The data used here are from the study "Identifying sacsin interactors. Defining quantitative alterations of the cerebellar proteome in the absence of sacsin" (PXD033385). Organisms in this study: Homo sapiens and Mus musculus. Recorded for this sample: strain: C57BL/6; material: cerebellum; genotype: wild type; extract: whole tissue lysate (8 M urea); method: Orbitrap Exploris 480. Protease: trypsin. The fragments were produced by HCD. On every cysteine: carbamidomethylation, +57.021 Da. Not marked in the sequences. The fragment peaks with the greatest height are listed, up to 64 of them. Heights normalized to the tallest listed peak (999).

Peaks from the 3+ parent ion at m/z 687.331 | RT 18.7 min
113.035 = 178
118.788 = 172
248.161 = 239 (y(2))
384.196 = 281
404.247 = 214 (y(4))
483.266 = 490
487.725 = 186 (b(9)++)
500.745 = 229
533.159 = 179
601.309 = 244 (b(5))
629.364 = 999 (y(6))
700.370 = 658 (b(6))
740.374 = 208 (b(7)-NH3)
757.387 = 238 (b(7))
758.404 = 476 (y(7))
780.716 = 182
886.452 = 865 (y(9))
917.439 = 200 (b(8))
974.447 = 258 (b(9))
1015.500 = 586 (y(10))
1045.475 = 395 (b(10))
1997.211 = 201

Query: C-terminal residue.
Lysine (K)

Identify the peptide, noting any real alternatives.
TRQNTVGCGAEGAEPQGVTK
Conf.: 99%
Also possible: nothing close

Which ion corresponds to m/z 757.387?
What appears at m/z 757.387 is b(7), namely the first 7 residues (TRQNTVG), charge 1+.

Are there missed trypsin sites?
1, located after R2.

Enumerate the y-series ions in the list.
y2, y4, y6, y7, y9 and y10.